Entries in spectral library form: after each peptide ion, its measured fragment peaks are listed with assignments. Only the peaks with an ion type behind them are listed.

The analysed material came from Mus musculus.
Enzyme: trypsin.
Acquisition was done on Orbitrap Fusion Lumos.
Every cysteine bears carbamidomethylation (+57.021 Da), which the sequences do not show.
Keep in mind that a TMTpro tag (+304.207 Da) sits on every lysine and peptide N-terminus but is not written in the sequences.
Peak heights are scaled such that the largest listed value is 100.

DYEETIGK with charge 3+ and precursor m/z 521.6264
102.055 46 immonium E
136.076 26 immonium Y
305.219 10 whole tag
420.242 40 b1
451.322 32 y1
508.344 100 y2
555.317 10 a2
583.310 50 b2
621.429 13 y3
684.354 13 a3
712.352 52 b3
813.402 9 a4
841.389 28 b4
924.426 14 b5-H2O
942.439 8 b5
Estimated confidence: 99%

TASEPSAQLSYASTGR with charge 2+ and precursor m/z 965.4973
112.087 11 immonium R-NH3
175.118 22 y1
305.214 27 whole tag
333.187 7 y3
378.264 10 a1
384.186 21 internal PSAQ
406.259 26 b1
420.217 6 y4
477.296 18 b2
491.255 12 y5
536.340 8 a3
564.331 15 b3
654.319 9 y6
693.377 59 b4
741.350 13 y7
854.431 11 y8
948.506 34 b7
982.489 9 y9
1076.550 9 b8
1219.597 13 y12-H2O
1237.627 100 y12
1366.646 12 y13
1453.692 15 y14
1524.699 21 y15
Estimated confidence: 99%

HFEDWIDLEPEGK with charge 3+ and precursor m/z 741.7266
120.082 68 immonium F
159.093 67 immonium W
359.694 34 b3^2
417.212 100 b4^2
442.275 46 b1
508.345 66 y2
510.253 27 b5^2
637.393 31 y3
734.439 75 y4
833.418 74 b4
Estimated confidence: 99%

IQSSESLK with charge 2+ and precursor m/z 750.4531
102.056 5 immonium E
216.099 4 internal QS
305.216 66 whole tag
390.305 58 a1
418.300 100 b1
451.321 79 y1
518.367 6 a2
546.360 42 b2
564.405 26 y2
605.396 7 a3
633.396 19 b3
651.437 52 y3
692.427 5 a4
702.418 8 b4-H2O
720.424 22 b4
780.489 15 y4
821.473 11 a5
831.467 9 b5-H2O
849.470 40 b5
867.511 23 y5
936.505 51 b6
954.546 26 y6
1031.572 16 b7-H2O
1049.586 21 b7
1064.590 11 y7-H2O
1065.585 12 y7-NH3
1082.605 28 y7
Estimated confidence: 90%
Runners-up: LQSSESLK, 5%

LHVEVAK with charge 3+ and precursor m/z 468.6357
102.056 3 immonium E
110.072 100 immonium H
201.125 8 internal VE-CO
209.141 4 internal HV-CO
229.119 7 internal VE
237.137 2 internal HV
278.183 71 b2^2
305.215 13 whole tag
327.718 11 b3^2
348.168 1 internal HVE-H2O
366.177 2 internal HVE
390.305 18 a1
392.239 20 b4^2
418.300 96 b1
441.777 2 b5^2
451.321 25 y1
493.800 1 y6^2
522.359 38 y2
527.365 13 a2
555.360 59 b2
621.428 15 y3
626.436 3 a3
654.427 3 b3
732.462 5 y4-H2O
750.470 13 y4
783.473 4 b4
849.541 3 y5
Estimated confidence: 99%